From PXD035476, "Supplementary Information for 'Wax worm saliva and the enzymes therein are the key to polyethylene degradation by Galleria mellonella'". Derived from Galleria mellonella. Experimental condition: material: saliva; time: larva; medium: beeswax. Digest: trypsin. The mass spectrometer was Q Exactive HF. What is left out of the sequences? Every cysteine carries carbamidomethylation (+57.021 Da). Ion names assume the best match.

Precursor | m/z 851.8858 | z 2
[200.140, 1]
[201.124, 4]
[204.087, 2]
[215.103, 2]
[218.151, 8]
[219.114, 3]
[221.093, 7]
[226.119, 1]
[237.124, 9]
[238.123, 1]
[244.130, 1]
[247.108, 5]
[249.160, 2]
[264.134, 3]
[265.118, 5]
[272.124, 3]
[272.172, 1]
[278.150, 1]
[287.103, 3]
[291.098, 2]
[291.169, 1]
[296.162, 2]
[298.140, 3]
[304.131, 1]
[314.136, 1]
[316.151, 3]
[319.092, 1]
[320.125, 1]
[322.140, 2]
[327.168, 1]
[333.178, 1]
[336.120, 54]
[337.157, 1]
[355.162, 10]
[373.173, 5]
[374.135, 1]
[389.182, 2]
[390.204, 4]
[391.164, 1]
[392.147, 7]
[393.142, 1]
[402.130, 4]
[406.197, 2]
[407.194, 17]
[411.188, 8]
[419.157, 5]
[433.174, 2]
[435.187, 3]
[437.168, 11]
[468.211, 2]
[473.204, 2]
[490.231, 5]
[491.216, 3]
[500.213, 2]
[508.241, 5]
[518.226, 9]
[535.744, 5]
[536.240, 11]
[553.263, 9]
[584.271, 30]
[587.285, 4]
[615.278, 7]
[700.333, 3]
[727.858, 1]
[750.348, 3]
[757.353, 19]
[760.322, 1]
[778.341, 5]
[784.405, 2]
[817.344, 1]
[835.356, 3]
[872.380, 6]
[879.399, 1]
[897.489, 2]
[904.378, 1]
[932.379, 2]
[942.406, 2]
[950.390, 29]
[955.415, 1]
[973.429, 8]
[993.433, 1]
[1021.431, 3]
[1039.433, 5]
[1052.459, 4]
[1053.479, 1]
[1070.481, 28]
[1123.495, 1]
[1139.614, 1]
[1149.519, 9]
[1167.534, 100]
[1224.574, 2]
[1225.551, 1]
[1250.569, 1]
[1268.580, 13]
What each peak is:
218.151 → y2
333.178 → y3
553.263 → y5
700.333 → y6
757.353 → y7
872.380 → y8
973.429 → y9
1070.481 → y10
535.744 → y10++
1167.534 → y11
584.271 → y11++
1268.580 → y12
221.093 → b2
336.120 → b3
435.187 → b4
536.240 → b5
200.140 → y2-H2O
201.124 → y2-NH3
316.151 → y3-NH3
373.173 → y4-NH3
955.415 → y9-H2O
1149.519 → y11-H2O
1250.569 → y12-H2O
518.226 → b5-H2O
615.278 → b6-H2O
407.194 → a4
508.241 → a5
215.103 → int DV
272.124 → int GDV
278.150 → int TPP-H2O
296.162 → int TPP
314.136 → int PTD
320.125 → int DGF
411.188 → int PPTD
468.211 → int PPTDG
Candidate: YGDVTPPTDGFYGDAK [almost certain]
Molecular formula: C77H107N17O27; Calculated monoisotopic mass: 1701.7522 Da; Cleavages seen: 12 of 15; Measured neutral mass: 1701.757 Da